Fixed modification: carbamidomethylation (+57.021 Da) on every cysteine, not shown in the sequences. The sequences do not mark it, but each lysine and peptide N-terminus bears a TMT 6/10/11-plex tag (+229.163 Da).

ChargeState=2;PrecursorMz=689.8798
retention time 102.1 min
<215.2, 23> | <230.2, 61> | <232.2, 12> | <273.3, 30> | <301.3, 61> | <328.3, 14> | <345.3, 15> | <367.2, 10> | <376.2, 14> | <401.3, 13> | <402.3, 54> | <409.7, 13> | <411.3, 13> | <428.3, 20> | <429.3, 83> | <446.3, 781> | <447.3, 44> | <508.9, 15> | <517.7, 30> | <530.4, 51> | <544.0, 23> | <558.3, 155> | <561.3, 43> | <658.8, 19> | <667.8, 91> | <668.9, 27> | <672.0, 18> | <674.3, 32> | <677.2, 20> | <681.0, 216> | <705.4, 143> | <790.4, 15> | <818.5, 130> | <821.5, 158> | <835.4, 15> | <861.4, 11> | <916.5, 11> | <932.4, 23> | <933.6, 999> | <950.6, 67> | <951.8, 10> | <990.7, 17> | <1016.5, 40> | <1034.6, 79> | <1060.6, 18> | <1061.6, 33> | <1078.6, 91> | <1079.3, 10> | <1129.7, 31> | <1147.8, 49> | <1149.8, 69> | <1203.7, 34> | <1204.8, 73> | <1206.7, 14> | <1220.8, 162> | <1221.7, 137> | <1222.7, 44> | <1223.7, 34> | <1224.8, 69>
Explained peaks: y(2) +GR (232.2); y(4) +TL (446.3); y(5) +D (561.3); y(6) +I (674.3); y(7) +F (821.5); y(8) +E (950.6); y(9) +Q (1078.6); b(1) +A (301.3); b(2) +Q (429.3); b(3) +E (558.3); b(4) +F (705.4); b(5) +I (818.5); b(6) +D (933.6); b(7) +T (1034.6); b(8) +L (1147.8); b(9) +G (1204.8); y(2)-NH3 (215.2); y(7)-H2O^2 (402.3); y(8)-H2O (932.4); y(9)-NH3 (1061.6); b(7)-H2O (1016.5); b(8)-H2O (1129.7); a(1) (273.3); a(3) (530.4); precursor-H2O^2 (681.0); y(4) iso1 (447.3)
Leading candidate: AQEFIDTLGR (99%)
Modified residues: only the fixed ones | Chemical formula: C58[13C]4H100N15[15N]O19 | Monoisotopic mass: 1377.7455 Da | Intensity explained: 76% | Cleavages seen: 9 of 9 | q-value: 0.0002 | Protein's organism: Paratrimastix pyriformis

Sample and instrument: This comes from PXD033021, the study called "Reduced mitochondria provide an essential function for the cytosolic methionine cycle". organism=Paratrimastix pyriformis. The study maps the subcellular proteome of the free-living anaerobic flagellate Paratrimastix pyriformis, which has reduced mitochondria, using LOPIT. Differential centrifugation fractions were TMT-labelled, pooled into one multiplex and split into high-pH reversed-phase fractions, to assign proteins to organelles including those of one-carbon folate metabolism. The protease used was trypsin. Fragmentation by CID; spectra measured on Orbitrap Fusion. The fragment scans are low resolution (about ±0.5 m/z).